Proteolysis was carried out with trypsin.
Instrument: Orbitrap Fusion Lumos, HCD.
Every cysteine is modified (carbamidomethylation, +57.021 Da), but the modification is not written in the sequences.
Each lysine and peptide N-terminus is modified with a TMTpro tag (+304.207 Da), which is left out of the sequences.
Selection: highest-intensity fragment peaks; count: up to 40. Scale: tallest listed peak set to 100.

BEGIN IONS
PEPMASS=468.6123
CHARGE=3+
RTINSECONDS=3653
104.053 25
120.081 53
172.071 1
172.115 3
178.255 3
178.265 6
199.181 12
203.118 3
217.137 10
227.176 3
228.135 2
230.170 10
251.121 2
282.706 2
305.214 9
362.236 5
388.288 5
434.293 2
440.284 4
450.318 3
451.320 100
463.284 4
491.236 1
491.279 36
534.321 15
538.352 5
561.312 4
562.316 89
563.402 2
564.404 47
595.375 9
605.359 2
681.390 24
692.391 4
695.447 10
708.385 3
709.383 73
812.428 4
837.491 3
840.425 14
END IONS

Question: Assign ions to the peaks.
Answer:
451.320: y1
564.404: y2
282.706: y2(2+)
695.447: y3
362.236: b1
491.279: b2
562.316: b3
709.383: b4
840.425: b5
434.293: y1-NH3
463.284: a2
534.321: a3
681.390: a4
812.428: a5
104.053: immonium M
120.081: immonium F
305.214: cleaved tag

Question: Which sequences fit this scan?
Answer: GEAFMLK - confident

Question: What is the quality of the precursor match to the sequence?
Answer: Referenced to the computed m/z of 468.6119, the error is +0.8 ppm.

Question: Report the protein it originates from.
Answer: Murinoglobulin-1 (Mug1, P28665), residues 807 to 813 (other genes whose proteins hold it: 3).